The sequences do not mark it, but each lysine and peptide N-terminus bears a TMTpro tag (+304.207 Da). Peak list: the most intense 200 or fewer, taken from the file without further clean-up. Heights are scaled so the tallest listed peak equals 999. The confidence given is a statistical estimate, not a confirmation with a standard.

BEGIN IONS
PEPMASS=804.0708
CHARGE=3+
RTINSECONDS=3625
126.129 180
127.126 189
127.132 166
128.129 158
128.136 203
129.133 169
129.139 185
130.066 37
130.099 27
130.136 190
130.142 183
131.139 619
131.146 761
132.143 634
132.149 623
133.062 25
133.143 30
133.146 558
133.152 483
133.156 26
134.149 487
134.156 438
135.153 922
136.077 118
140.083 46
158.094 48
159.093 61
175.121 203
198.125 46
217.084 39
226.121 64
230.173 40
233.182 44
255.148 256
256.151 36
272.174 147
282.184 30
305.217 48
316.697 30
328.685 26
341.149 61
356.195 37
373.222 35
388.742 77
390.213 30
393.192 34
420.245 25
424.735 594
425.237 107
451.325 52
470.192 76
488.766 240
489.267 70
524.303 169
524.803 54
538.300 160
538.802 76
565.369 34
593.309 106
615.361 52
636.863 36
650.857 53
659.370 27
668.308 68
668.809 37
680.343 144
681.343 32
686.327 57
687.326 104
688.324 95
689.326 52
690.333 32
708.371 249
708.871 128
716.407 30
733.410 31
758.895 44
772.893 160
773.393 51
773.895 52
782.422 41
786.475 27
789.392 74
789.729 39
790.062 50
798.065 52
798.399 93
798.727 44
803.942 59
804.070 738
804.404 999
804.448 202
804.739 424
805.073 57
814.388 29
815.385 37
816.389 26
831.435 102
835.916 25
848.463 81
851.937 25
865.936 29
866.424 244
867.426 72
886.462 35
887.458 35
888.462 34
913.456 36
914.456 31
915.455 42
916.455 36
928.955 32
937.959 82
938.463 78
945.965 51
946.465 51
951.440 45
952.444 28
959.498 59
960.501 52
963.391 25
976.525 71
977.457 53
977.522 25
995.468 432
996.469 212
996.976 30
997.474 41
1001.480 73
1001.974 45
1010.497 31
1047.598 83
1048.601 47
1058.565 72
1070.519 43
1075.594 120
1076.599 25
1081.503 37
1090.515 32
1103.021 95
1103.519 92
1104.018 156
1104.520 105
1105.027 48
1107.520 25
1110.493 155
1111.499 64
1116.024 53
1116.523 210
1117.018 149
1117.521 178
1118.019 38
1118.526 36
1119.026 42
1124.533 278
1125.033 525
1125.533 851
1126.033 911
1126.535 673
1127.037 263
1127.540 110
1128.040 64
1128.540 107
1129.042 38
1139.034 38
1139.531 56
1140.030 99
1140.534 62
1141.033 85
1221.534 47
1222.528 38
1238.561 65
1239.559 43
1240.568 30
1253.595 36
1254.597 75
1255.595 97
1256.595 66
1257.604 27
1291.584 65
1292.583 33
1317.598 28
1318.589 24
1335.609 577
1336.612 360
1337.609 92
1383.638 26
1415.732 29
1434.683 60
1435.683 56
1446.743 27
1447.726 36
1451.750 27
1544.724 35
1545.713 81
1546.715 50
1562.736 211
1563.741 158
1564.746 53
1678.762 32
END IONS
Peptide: NGRTDQVPQDEWSGYTPR, probability 0.99
Elemental formula: C97[13C]7H157N29[15N]2O35 | Monoisotopic mass: 2409.1634 Da | Precursor error: +11.3 ppm | Cleavages seen: 14 of 17 | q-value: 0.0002 | Organism: Mus musculus | Measured neutral mass: 2409.191 Da | Order not fixed by the main ion series: N1-R3, T4-D5
Ion assignments: tag reporter at 126.129, tag reporter at 127.126, tag reporter at 127.132, tag reporter at 128.129, tag reporter at 128.136, tag reporter at 129.133, tag reporter at 129.139, tag reporter at 130.136, tag reporter at 130.142, tag reporter at 131.139, tag reporter at 131.146, tag reporter at 132.143, tag reporter at 132.149, tag reporter at 133.143, tag reporter at 133.146, tag reporter at 133.152, tag reporter at 133.156, tag reporter at 134.149, tag reporter at 134.156, tag reporter at 135.153, immonium Y at 136.077, y1-NH3 at 158.094, immonium W at 159.093, y1 at 175.121, internal PQ-CO at 198.125, internal TD at 217.084, internal PQ at 226.121, y2-NH3 at 255.148, y2-NH3 13C at 256.151, y2 at 272.174, cleaved tag at 305.217, b3 2+ at 316.697, internal PQD at 341.149, y3-NH3 at 356.195, y3 at 373.222, b5 2+ at 424.735, b5 2+ 13C at 425.237, internal PQDE at 470.192, b6 2+ at 488.766, b6 2+ 13C at 489.267, b7 2+ at 538.300, b7 2+ 13C at 538.802, y5 at 593.309, b3-NH3 at 615.361, b9 2+ at 650.857, y11 2+ at 668.308, y11 2+ 13C at 668.809, y6 at 680.343, y6 13C at 681.343, b10 2+ at 708.371, b10 2+ 13C at 708.871, b4-NH3 at 716.407, b11 2+ at 772.893, b11 2+ 13C at 773.393, b11 2+ 13C2 at 773.895, parent-H2O 3+ at 798.065, parent-NH3 3+ at 798.399, parent-NH3 3+ 13C at 798.727, parent 3+ at 804.070, parent 3+ 13C at 804.404, parent 3+ 13C2 at 804.739, parent 3+ 13C3 at 805.073, b5-NH3 at 831.435, b5 at 848.463, b12 2+ at 865.936, y7 at 866.424, y7 13C at 867.426, b14-H2O 2+ at 928.955, b14 2+ at 937.959, b14 2+ 13C at 938.463, b6-NH3 at 959.498, b6-NH3 13C at 960.501, b6 at 976.525, y8-H2O at 977.457, b6 13C at 977.522, y8 at 995.468, y8 13C at 996.469, y8 13C2 at 997.474, b15-H2O 2+ at 1010.497, a7 at 1047.598, a7 13C at 1048.601, b7-NH3 at 1058.565, b7 at 1075.594, b7 13C at 1076.599, y9 at 1110.493, y9 13C at 1111.499, y10-NH3 at 1221.534, y10-NH3 13C at 1222.528, y10 at 1238.561, y10 13C at 1239.559, y10 13C2 at 1240.568, y11-H2O at 1317.598, y11 at 1335.609, y11 13C at 1336.612, y11 13C2 at 1337.609, b10 at 1415.732, y12 at 1434.683, y12 13C at 1435.683, y13-H2O at 1544.724, y13-NH3 at 1545.713, y13-NH3 13C at 1546.715, y13 at 1562.736, y13 13C at 1563.741, y13 13C2 at 1564.746

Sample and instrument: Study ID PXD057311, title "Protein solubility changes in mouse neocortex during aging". Sample origin: Mus musculus. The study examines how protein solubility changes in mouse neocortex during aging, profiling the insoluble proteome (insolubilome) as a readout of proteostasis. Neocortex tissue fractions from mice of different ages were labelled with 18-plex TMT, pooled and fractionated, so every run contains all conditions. Proteins were digested with trypsin. The instrument in this experiment was Orbitrap Exploris 480; ions were fragmented by HCD.